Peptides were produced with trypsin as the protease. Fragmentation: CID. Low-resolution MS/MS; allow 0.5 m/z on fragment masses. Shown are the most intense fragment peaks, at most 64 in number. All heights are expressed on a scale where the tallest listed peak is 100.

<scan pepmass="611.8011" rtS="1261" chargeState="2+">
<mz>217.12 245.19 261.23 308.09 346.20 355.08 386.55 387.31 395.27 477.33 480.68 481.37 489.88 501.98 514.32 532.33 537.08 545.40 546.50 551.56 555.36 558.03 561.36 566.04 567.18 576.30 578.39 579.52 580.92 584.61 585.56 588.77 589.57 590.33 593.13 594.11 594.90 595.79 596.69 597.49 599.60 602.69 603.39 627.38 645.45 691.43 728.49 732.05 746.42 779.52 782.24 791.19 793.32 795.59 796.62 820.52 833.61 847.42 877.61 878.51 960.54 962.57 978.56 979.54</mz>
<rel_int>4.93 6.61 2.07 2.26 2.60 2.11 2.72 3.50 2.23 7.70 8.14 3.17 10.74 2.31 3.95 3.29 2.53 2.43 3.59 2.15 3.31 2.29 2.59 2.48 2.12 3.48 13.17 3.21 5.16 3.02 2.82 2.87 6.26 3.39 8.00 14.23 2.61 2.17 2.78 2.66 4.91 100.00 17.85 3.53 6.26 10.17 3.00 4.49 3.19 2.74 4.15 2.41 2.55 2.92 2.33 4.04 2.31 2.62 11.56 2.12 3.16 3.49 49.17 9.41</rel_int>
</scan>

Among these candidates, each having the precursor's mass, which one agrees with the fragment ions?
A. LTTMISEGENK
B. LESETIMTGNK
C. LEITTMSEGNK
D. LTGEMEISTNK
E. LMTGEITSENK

(E)

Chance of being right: 99%
Ion assignments: 261.23 y2; 477.33 y4; 578.39 y5; 691.43 y6; 820.52 y7; 877.61 y8; 978.56 y9; 489.88 y9^2; 245.19 b2; 532.33 b5; 645.45 b6; 746.42 b7; 833.61 b8; 962.57 b9; 561.36 y5-NH3; 960.54 y9-H2O; 514.32 b5-H2O; 627.38 b6-H2O; 728.49 b7-H2O; 602.69 precursor-H2O^2; 579.52 y5 iso1; 878.51 y8 iso1; 979.54 y9 iso1